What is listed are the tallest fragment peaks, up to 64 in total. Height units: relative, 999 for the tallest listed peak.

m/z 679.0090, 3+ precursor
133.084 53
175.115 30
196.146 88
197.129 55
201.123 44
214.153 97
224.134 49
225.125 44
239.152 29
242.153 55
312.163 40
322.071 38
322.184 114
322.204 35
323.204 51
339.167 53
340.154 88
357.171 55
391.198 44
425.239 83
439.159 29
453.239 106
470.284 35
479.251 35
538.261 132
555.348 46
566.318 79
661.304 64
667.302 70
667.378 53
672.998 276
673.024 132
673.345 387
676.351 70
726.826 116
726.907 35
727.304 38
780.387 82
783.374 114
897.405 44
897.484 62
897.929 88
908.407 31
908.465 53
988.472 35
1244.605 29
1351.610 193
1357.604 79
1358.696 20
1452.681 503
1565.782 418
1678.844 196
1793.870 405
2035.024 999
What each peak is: 322.184 -> y2 +FR, 538.261 -> y4 +SE, 667.302 -> y5 +E, 780.387 -> y6 +L, 1351.610 -> y11, 1452.681 -> y12 +T, 726.826 -> y12^2, 1565.782 -> y13 +L, 783.374 -> y13^2, 1678.844 -> y14 +L, 1793.870 -> y15 +D, 242.153 -> b2 +QL, 357.171 -> b3 +D, 225.125 -> b2-NH3, 339.167 -> b3-H2O, 340.154 -> b3-NH3, 453.239 -> b4-NH3, 566.318 -> b5-NH3, 667.378 -> b6-NH3, 676.351 -> b12-NH3^2, 214.153 -> a2, 672.998 -> precursor-H2O^3, 673.345 -> precursor-NH3^3
Rank 1: QLDLLTGDRDQLESEFR, 99%
PTMs: none
Monoisotopic mass: 2034.0018 Da
Measured neutral mass: 2034.005 Da

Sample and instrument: Digestion of the proteins employed trypsin. The measurements were made on TripleTOF 5600.